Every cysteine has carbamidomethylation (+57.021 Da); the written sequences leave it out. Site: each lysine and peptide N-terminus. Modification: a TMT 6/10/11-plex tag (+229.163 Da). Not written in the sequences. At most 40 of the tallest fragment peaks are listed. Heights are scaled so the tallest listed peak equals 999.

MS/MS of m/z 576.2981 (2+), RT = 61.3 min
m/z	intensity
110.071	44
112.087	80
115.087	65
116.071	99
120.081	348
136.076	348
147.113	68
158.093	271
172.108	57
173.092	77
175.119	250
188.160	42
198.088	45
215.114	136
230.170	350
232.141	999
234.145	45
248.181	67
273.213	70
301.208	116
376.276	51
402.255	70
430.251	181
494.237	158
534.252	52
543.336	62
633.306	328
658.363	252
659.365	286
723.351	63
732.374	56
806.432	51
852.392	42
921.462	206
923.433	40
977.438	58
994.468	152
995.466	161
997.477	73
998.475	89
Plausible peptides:
* AELDFDGR, probability 0.99
Molecular formula: C47[13C]4H79N12[15N]O17 | Theoretical neutral mass: 1150.5821 Da | Explained intensity: 56% | Backbone bonds with an ion: 6 of 7 | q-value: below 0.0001 | Protein: Proton-coupled zinc antiporter SLC30A9, mitochondrial (ZnT49B, A1Z935) | Protein positions: 584-591 | Organism: Drosophila melanogaster | Residues whose order the peaks leave open: F5-D6
Identified fragments:
* 232.14 = y2
* 230.17 = intact tag
* 120.08 = imm. F
* 158.09 = y1-NH3
* 658.36 = b4
* 175.12 = y1
* 430.25 = b2
* 494.24 = y4
* 215.11 = y2-NH3
* 301.21 = b1
* 112.09 = imm. R-NH3
* 402.26 = a2
* 273.21 = a1
* 543.34 = b3

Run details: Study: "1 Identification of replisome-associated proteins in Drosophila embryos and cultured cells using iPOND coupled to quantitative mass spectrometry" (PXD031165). Species: Drosophila melanogaster. Sample conditions: extract: iPOND streptavidin pull-down of EdU-labelled nascent chromatin; multiplexed conditions: EdU pulse and thymidine chase replicates. Digestion: trypsin. Fragmented by HCD.